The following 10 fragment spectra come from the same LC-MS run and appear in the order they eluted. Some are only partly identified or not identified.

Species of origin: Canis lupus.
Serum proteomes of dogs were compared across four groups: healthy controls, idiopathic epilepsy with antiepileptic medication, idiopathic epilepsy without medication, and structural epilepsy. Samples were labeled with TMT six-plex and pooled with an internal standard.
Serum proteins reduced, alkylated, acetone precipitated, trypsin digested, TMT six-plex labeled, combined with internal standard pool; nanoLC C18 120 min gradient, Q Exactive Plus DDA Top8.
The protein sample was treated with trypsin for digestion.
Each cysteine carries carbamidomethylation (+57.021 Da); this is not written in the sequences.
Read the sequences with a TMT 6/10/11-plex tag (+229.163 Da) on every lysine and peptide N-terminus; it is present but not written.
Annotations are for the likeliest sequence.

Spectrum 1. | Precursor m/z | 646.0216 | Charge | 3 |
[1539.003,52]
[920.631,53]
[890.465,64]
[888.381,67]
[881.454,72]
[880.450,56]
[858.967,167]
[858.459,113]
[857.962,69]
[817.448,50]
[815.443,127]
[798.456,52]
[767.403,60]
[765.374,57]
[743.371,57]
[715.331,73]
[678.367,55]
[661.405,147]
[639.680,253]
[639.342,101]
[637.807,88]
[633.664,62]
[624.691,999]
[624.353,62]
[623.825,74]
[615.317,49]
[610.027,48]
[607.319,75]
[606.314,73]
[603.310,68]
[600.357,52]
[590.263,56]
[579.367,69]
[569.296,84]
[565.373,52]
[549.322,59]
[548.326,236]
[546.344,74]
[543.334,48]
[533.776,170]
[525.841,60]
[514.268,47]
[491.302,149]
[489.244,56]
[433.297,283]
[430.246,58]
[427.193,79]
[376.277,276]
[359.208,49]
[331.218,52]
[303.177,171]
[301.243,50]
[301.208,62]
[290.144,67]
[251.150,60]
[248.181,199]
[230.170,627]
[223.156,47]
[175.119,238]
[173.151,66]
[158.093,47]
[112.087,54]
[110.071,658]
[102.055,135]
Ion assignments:
| m/z | ion |
|---|---|
| 376.28 | y1 +K |
| 433.30 | y2 +G |
| 548.33 | y3 +N[Deamidated] |
| 661.41 | y4 +L |
| 798.46 | y5 +H |
| 301.21 | b1 +A |
| 430.25 | b2 +E |
| 543.33 | b3 +I |
| 815.44 | b6 +TGN |
| 533.78 | b8^2 +HN |
| 569.30 | b9^2 +A |
| 743.37 | b12-NH3^2 |
| 639.68 | parent-H2O^3 |
| 102.06 | imm E |
| 110.07 | imm H |
| 230.17 | intact tag |
Best candidate: AEITGNHNAHLN[Deamidated]GK selected as M+1
Confidence in the match: strong
Competing matches: nothing close

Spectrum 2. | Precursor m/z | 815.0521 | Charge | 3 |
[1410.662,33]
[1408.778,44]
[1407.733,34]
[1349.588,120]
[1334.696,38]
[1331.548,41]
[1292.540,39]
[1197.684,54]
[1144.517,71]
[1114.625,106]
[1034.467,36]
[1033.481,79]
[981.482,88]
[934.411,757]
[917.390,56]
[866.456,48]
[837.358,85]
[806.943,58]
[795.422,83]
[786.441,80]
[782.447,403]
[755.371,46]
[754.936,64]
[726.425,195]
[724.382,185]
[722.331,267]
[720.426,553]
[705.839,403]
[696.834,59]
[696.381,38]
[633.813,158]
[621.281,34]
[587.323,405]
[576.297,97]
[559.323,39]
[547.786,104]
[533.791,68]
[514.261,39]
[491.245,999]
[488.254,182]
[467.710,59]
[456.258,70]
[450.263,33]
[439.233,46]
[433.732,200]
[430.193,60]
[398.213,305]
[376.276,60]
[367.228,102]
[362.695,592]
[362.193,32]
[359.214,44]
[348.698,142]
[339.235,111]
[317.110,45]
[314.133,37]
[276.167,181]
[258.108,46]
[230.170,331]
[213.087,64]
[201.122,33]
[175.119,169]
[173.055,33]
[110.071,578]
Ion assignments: -
Best candidate: unassigned

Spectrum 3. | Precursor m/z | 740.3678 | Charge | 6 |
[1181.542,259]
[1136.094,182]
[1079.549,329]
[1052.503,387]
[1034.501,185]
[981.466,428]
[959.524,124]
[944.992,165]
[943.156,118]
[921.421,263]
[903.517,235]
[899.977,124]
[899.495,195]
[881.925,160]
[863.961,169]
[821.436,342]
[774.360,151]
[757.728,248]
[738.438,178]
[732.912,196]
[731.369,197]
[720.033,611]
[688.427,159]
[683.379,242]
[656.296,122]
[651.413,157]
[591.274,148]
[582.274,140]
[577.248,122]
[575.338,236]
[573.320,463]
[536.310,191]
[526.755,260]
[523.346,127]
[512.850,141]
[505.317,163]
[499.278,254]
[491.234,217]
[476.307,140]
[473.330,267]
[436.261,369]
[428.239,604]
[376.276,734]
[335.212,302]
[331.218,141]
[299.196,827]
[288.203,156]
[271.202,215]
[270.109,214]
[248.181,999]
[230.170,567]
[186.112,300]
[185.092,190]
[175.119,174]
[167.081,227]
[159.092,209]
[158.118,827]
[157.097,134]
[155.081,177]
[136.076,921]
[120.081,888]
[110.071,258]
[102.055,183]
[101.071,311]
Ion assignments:
| m/z | ion |
|---|---|
| 175.12 | y1 +R |
| 774.36 | y6 |
| 921.42 | y7 +F |
| 1034.50 | y8 +I |
| 981.47 | y27^3 |
| 331.22 | b1 +T |
| 575.34 | b3 +PF |
| 688.43 | b4 +I |
| 903.52 | b6 +TN |
| 101.07 | imm Q |
| 102.06 | imm E |
| 110.07 | imm H |
| 120.08 | imm F |
| 136.08 | imm Y |
| 230.17 | intact tag |
Best candidate: TPFITNPGYDTGNGIQLPGTSGQQPSVGQQMIFEEHGFR selected as M+2
Confidence in the match: weak
Competing matches: TPFITNPGYDTGN[Deamidated]GIQLPGTSGQQPSVGQQMIFEEHGFR selected as M+1 - very weak

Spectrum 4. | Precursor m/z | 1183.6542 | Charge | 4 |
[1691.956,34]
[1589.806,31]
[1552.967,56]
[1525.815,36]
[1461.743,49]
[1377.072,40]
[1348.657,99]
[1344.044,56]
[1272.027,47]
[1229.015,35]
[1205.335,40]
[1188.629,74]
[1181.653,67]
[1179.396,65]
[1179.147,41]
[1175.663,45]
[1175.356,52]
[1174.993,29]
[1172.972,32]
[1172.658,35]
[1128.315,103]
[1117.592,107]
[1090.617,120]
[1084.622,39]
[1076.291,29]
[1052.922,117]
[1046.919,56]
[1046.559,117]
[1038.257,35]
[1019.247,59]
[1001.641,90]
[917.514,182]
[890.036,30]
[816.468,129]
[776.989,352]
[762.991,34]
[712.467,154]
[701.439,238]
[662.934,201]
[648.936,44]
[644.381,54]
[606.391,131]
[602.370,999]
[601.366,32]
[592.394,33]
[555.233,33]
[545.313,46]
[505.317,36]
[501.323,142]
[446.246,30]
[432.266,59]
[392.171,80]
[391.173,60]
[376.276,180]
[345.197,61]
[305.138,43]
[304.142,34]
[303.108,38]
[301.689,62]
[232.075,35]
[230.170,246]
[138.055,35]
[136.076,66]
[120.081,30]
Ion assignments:
| m/z | ion |
|---|---|
| 376.28 | y1 +K |
| 505.32 | y2 +E |
| 602.37 | y3 +P |
| 301.69 | y3^2 |
| 701.44 | y4 +V |
| 816.47 | y5 +D |
| 917.51 | y6 +T |
| 1046.56 | y7 +E |
| 1117.59 | y8 +A |
| 1188.63 | y9 +A |
| 1348.66 | y10 +C |
| 1461.74 | y11 +L |
| 1589.81 | y24^2 |
| 345.20 | b1 +D |
| 446.25 | b2 +T |
| 545.31 | b3 +V |
| 644.38 | b4 +V |
| 1001.64 | b5 +K |
| 501.32 | b5^2 |
| 606.39 | b7^2 +PL |
| 662.93 | b8^2 +L |
| 712.47 | b9^2 +V |
| 1552.97 | b10 +E |
| 776.99 | b10^2 |
| 890.04 | b12^2 +PE |
| 1019.25 | b21^3 |
| 1052.92 | b22^3 +T |
| 1090.62 | b23^3 +L |
| 1691.96 | b24^2 +L |
| 1128.32 | b24^3 |
| 1181.65 | b25^3 +C |
| 1205.34 | b26^3 +A |
| 1229.02 | b27^3 +A |
| 1272.03 | b28^3 +E |
| 1344.04 | b30^3 +TD |
| 1377.07 | b31^3 +V |
| 1179.15 | parent-NH3^4 |
| 232.08 | internal CA |
| 120.08 | imm F |
| 230.17 | intact tag |
| 1179.40 | parent-NH3^4+i |
Best candidate: DTVVKPLLVEPEGIEKEETFNTLLCAAETDVPEK selected as M+1
Confidence in the match: very strong
Competing matches: nothing close

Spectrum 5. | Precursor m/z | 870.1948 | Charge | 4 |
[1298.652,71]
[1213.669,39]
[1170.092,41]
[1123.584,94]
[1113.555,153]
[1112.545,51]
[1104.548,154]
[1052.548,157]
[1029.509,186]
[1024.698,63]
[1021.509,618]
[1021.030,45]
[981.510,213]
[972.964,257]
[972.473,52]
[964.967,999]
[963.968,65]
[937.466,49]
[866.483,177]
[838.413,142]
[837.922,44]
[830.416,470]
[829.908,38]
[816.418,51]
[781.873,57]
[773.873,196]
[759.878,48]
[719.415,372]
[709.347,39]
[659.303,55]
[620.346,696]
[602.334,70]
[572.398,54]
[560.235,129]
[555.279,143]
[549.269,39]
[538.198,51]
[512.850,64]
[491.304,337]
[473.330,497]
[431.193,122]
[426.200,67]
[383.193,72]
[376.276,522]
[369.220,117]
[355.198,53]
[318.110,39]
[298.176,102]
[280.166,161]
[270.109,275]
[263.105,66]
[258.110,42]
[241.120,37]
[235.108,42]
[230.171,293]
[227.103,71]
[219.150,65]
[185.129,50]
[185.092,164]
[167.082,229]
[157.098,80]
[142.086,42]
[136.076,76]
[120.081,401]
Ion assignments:
| m/z | ion |
|---|---|
| 376.28 | y1 +K |
| 491.30 | y2 +D |
| 620.35 | y3 +E |
| 719.42 | y4 +V |
| 866.48 | y5 +F |
| 981.51 | y6 +D |
| 1052.55 | y7 +A |
| 1123.58 | y8 +A |
| 709.35 | b10^2 |
| 773.87 | b11^2 +E |
| 830.42 | b12^2 +L |
| 972.96 | b15^2 +P[Oxidation]GD |
| 1029.51 | b16^2 +L |
| 602.33 | y3-H2O |
| 816.42 | y13-NH3^2 |
| 1112.55 | b18-H2O^2 |
| 157.10 | internal PS-CO |
| 167.08 | internal PS-H2O |
| 185.09 | internal PS |
| 185.13 | internal LA |
| 235.11 | internal DF-CO |
| 258.11 | internal AAD |
| 263.11 | internal DF |
| 280.17 | internal LPS-H2O |
| 298.18 | internal LPS |
| 383.19 | internal GDLP |
| 555.28 | internal PSLAAD |
| 120.08 | imm F |
| 230.17 | intact tag |
Best candidate: SQCLAEVERDELP[Oxidation]GDLPSLAADFVEDK
Confidence in the match: very weak
Competing matches: SQCLAEVERDELPGDLP[Oxidation]SLAADFVEDK - very weak

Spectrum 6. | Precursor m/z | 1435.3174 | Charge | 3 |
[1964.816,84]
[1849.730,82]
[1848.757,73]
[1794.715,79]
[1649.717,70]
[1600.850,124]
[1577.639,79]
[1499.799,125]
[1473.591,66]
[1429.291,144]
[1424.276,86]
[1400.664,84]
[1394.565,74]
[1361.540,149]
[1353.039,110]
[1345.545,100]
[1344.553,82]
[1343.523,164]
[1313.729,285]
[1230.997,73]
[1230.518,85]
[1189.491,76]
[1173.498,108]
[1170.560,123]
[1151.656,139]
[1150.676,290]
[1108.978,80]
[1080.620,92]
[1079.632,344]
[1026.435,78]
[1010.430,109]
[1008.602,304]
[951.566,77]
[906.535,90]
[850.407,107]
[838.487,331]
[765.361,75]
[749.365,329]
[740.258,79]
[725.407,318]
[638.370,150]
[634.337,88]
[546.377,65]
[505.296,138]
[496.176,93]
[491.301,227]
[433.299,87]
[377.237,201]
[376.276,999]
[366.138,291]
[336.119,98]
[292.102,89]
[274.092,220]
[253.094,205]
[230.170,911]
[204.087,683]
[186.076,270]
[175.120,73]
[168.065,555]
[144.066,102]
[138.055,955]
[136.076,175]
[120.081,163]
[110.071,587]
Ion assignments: -
Best candidate: none found

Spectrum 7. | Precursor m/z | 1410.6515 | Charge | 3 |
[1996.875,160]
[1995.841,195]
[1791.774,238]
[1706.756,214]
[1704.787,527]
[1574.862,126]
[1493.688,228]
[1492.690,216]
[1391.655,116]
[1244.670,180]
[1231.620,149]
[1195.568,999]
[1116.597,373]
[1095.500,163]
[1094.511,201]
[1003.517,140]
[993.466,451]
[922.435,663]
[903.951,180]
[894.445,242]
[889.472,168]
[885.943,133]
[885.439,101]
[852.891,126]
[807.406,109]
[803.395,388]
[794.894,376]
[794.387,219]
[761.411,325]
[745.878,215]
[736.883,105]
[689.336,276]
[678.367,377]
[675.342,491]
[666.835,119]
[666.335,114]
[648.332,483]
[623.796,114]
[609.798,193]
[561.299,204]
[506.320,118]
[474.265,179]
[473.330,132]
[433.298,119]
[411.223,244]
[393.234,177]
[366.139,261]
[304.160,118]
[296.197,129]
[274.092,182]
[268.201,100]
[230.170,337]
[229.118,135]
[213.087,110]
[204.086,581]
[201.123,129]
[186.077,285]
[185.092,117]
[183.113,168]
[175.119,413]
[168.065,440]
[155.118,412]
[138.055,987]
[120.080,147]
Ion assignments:
| m/z | ion |
|---|---|
| 175.12 | y1 +R |
| 304.16 | y2 +E |
| 474.27 | y4 +GI |
| 561.30 | y5 +S |
| 648.33 | y6 +S |
| 761.41 | y7 +L |
| 889.47 | y8 +Q |
| 1003.52 | y9 +N |
| 1116.60 | y10 +L |
| 1231.62 | y11 +D |
| 1391.66 | y12 +C |
| 1492.69 | y13 +T |
| 1704.79 | y15 +PD |
| 852.89 | y15^2 |
| 393.23 | b1 +Y |
| 506.32 | b2 +L |
| 678.37 | b4 +GD |
| 807.41 | b5 +E |
| 922.44 | b6 +D |
| 993.47 | b7 +A |
| 1094.51 | b8 +T |
| 120.08 | imm F |
| 230.17 | intact tag |
| 1493.69 | y13+i |
Best candidate: YLGDEDATM[Oxidation]SILDISMMTGFSPDTCDLNQLSSGIER selected as M+2
Confidence in the match: weak
Competing matches: YLGDEDATMSILDISMM[Oxidation]TGFSPDTCDLNQLSSGIER selected as M+2 - very weak; YLGDEDATMSILDISM[Oxidation]MTGFSPDTCDLNQLSSGIER selected as M+2 - very weak

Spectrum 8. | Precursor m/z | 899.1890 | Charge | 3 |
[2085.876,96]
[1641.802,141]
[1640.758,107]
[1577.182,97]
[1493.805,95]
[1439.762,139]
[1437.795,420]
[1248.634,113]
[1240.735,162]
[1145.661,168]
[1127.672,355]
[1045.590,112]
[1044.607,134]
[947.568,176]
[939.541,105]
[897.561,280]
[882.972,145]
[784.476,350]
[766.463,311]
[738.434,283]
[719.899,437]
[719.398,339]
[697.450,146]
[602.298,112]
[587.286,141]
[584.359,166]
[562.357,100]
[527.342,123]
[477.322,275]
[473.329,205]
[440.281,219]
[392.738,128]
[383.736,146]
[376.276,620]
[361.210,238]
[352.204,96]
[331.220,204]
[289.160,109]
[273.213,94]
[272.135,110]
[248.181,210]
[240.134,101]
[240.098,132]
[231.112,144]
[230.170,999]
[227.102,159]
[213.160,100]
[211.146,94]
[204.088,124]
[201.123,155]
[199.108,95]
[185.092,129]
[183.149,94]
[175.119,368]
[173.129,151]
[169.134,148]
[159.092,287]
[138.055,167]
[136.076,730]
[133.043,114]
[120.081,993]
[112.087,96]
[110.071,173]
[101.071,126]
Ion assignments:
| m/z | ion |
|---|---|
| 376.28 | y1 +K |
| 477.32 | y2 +T |
| 738.43 | y4 +FN |
| 1437.80 | y11 |
| 719.40 | y11^2 |
| 331.22 | b1 +T |
| 527.34 | b3 +PV |
| 584.36 | b4 +G |
| 697.45 | b5 +I |
| 784.48 | b6 +S |
| 897.56 | b7 +I |
| 1145.66 | b9 +FT |
| 361.21 | y4-NH3^2 |
| 766.46 | b6-H2O |
| 1127.67 | b9-H2O |
| 1240.74 | b10-H2O |
| 587.29 | internal PPSFAS |
| 120.08 | imm F |
| 230.17 | intact tag |
| 719.90 | y11^2+i |
Best candidate: TPVGISIFTIPPSFASIFNTK
Confidence in the match: very strong
Competing matches: nothing close

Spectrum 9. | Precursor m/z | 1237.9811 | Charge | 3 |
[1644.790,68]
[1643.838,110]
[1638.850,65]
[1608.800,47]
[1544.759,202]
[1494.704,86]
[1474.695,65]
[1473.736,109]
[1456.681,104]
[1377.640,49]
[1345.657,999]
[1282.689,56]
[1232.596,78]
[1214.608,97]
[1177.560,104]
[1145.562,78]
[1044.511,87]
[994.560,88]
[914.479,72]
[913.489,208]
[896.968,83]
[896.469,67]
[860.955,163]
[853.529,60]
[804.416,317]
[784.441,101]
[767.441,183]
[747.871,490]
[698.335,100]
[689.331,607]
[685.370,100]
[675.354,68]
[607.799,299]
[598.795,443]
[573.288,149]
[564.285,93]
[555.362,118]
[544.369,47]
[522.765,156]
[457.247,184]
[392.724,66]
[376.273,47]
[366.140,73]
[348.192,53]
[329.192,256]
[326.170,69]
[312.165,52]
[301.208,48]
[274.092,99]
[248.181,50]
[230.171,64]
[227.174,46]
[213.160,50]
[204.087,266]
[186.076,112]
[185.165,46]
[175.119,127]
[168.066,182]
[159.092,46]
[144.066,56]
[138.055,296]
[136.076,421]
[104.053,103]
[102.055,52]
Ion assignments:
| m/z | ion |
|---|---|
| 175.12 | y1 +R |
| 1177.56 | y11 |
| 1345.66 | y13 +PA |
| 1473.74 | y14 +Q |
| 1544.76 | y15 +A |
| 1643.84 | y16 +V |
| 301.21 | b1 +A |
| 685.37 | b5 |
| 784.44 | b6 +V |
| 913.49 | b7 +E |
| 1044.51 | b8 +M |
| 1145.56 | b9 +T |
| 1232.60 | b10 +S |
| 1456.68 | y14-NH3 |
| 1214.61 | b10-H2O |
| 1377.64 | b11-H2O |
| 348.19 | internal LAY |
| 102.06 | imm E |
| 104.05 | imm M |
| 136.08 | imm Y |
| 230.17 | intact tag |
Best candidate: APSAEVEMTSYVLLAYLVAQPAPTSEELTSASR selected as M+1
Confidence in the match: strong
Competing matches: nothing close

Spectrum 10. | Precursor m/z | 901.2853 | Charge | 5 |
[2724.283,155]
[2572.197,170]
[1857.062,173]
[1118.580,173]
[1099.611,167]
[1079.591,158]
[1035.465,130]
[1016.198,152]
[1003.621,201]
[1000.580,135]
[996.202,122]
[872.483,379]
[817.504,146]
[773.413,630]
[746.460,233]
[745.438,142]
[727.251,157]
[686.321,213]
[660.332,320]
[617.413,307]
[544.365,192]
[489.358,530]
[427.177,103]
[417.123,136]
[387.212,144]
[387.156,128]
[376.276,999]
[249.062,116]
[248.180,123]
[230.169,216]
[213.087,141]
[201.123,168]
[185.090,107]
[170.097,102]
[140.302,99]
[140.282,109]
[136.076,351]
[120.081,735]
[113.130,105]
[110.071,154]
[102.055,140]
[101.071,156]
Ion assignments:
| m/z | ion |
|---|---|
| 376.28 | y1 +K |
| 489.36 | y2 +L |
| 617.41 | y3 +Q |
| 746.46 | y4 +E |
| 817.50 | y5 +A |
| 1118.58 | y8 +DDA |
| 660.33 | b5 |
| 773.41 | b6 +L |
| 872.48 | b7 +V |
| 201.12 | internal TV |
| 417.12 | internal GDDE |
| 101.07 | imm Q |
| 102.06 | imm E |
| 110.07 | imm H |
| 120.08 | imm F |
| 230.17 | intact tag |
Best candidate: GMQGGLVGDDETVALTAFVVIALQHGLAIFQDDAAEQLK selected as M+3
Confidence in the match: weak
Competing matches: nothing close